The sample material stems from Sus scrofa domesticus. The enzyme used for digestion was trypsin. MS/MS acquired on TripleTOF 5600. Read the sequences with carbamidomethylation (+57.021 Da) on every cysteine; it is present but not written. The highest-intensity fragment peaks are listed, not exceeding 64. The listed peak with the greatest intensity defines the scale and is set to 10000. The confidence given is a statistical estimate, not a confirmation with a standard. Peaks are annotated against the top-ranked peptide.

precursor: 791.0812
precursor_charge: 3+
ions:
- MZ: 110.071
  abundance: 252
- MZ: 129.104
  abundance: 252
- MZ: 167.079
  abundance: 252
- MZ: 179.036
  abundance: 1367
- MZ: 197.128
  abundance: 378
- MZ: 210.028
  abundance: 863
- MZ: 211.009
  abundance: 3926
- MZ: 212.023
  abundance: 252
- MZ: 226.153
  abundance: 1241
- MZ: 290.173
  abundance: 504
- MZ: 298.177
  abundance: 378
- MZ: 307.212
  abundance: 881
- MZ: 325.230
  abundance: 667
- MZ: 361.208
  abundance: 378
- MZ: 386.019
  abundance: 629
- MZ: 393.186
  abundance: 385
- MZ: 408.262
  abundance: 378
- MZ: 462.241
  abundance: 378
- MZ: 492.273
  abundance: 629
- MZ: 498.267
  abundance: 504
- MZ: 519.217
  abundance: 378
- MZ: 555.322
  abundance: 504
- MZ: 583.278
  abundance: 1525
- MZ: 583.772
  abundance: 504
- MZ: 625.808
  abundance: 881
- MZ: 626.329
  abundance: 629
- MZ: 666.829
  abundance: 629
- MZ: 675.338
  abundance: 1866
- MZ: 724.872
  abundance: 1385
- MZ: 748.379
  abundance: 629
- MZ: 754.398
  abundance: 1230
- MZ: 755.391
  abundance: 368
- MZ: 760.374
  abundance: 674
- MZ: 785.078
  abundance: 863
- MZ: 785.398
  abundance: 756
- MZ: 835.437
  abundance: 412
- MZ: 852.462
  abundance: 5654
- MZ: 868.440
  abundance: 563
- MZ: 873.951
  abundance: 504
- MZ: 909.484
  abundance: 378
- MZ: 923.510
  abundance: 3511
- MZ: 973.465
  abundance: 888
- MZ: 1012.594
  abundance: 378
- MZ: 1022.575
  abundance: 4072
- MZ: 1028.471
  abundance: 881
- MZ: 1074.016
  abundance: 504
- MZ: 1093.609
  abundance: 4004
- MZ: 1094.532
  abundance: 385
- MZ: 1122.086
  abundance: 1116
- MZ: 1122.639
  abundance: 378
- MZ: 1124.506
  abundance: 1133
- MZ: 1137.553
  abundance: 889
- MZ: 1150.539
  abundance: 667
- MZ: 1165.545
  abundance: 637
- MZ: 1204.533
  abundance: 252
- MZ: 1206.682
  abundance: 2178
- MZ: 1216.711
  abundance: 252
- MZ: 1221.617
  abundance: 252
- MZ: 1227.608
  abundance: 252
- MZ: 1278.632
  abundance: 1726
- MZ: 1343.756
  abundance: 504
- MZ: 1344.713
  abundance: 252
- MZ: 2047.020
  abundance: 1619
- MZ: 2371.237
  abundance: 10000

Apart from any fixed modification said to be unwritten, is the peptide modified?
No modification to report.

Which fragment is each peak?
y8 = 852.462; y9 +A = 923.510; y10 +V = 1022.575; y11 +A = 1093.609; y12 +L = 1206.682; y13 +H = 1343.756; y19 = 2047.020; y21²⁺ +PV = 1122.086; y21³⁺ = 748.379; b2 +KP = 226.153; b5 +VTE = 555.322; b7 +AQ = 754.398; b8 +N = 868.440; b9 +C = 1028.471; b10 +H = 1165.545; b10²⁺ = 583.278; b11 +L = 1278.632; b12²⁺ +A = 675.338; b13²⁺ +V = 724.872; b14²⁺ +A = 760.374; y8-NH3 = 835.437; b3-H2O = 307.212; b4-H2O = 408.262; b12-NH3²⁺ = 666.829; a10 = 1137.553; precursor-H2O³⁺ = 785.078; precursor-NH3³⁺ = 785.398; precursor = 2371.237; internal PV = 197.128; internal PVT = 298.177; internal APSH = 393.186; imm H = 110.071

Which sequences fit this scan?
KPVTEAQNCHLAVAPSHAVVSR
How sure: 0.99